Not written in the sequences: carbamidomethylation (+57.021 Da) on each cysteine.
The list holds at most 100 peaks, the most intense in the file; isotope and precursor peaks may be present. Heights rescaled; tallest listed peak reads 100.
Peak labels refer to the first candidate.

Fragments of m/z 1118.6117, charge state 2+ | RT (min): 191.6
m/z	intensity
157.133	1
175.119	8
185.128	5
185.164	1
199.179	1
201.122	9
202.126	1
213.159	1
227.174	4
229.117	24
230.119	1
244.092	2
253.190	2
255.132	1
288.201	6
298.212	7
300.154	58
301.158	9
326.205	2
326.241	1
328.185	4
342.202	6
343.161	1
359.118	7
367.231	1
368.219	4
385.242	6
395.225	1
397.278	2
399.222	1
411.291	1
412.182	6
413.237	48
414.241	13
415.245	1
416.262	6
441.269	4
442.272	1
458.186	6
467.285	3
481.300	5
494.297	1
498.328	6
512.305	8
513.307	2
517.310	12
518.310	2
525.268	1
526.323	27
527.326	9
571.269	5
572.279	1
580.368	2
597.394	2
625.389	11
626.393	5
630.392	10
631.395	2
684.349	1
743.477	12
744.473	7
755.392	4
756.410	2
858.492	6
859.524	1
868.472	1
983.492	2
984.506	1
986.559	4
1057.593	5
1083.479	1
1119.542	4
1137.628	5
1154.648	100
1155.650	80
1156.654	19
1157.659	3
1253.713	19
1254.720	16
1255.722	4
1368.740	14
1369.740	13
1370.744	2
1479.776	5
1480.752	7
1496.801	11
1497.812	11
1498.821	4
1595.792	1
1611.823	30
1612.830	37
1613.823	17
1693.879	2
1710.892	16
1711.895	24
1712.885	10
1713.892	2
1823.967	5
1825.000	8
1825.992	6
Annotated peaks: 1154.648 = y10; 1155.650 = y10 iso1; 300.154 = b3; 413.237 = b4; 1612.830 = y14 iso1; 1611.823 = y14; 526.323 = b5; 229.117 = b2; 1711.895 = y15 iso1; 1253.713 = y11; 1156.654 = y10 iso2; 1613.823 = y14 iso2; 1710.892 = y15; 1254.720 = y11 iso1; 1368.740 = y12; 1369.740 = y12 iso1; 414.241 = b4 iso1; 743.477 = y6; 517.310 = y4; 1497.812 = y13 iso1; 625.389 = b6; 1496.801 = y13; 630.392 = y5; 1712.885 = y15 iso2; 301.158 = b3 iso1; 527.326 = b5 iso1; 201.122 = a2; 175.119 = y1; 298.212 = internal LAL; 359.118 = internal DQD; 416.262 = y3; 458.186 = internal VDQD; 858.492 = y7; 288.201 = y2; 412.182 = internal PAQD; 385.242 = a4; 498.328 = a5; 342.202 = internal DIL; 1823.967 = y16; 1137.628 = y10-NH3; 1479.776 = y13-NH3; 185.128 = internal LA; 1057.593 = y9; 626.393 = b6 iso1; 1255.722 = y11 iso2; 986.559 = y8; 227.174 = internal LL; 328.185 = internal LVD; 1498.821 = y13 iso2; 441.269 = internal LLVD; 1157.659 = y10 iso3; 983.492 = b9; 518.310 = y4 iso1; 631.395 = y5 iso1; 1370.744 = y12 iso2; 397.278 = internal ALLV; 1713.892 = y15 iso3; 1693.879 = y15-NH3; 244.092 = internal DQ; 597.394 = a6; 525.268 = internal PAQDI; 868.472 = b8; 199.179 = internal LL-CO; 415.245 = b4 iso2; 442.272 = internal LLVD iso1; 343.161 = internal VDQ; 326.241 = internal LLV; 395.225 = b4-H2O; 230.119 = b2 iso1; 213.159 = internal LV; 157.133 = internal LA-CO; 185.164 = internal LV-CO; 202.126 = a2 iso1
Candidates, best first:
#1 DLALLVDQDVPAQDILTQIR (prob. 99%)
Modifications: none; Elemental formula: C98H166N26O33; Theoretical neutral mass: 2235.2111 Da; Intensity explained: 91%; Backbone bonds with an ion: 18 of 19; Neutral mass: 2235.209 Da

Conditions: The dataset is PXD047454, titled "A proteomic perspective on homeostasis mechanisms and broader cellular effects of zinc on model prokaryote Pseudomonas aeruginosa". The analysed material came from Pseudomonas aeruginosa PAO1. Sample details: material: cells; medium: M9 minimal medium; time: 16 h (mid-log phase). Proteolysis: trypsin. MS used: Q Exactive.